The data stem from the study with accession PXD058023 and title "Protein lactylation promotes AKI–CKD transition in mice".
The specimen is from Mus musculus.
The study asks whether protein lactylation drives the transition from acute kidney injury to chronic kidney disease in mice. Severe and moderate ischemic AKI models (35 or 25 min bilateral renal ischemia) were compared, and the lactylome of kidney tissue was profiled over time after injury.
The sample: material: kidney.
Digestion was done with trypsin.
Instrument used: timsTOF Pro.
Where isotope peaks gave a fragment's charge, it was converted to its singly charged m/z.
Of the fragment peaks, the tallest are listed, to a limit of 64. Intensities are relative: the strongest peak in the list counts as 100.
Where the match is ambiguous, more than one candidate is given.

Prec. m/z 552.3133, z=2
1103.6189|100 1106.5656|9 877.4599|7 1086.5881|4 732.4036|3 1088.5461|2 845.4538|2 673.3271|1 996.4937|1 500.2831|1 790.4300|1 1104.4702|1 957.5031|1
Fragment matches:
* 500.2831 = y5
* 732.4036 = b6
* 957.5031 = b8
* 1103.6189 = p
Call: K[+86.0368]NKFGAPQK
Match confidence: 0.30
Other candidates: KNK[+86.0368]FGAPQK (confidence 0.05)
The doubt is over which residue is modified.
Neutral mass: 1102.612 Da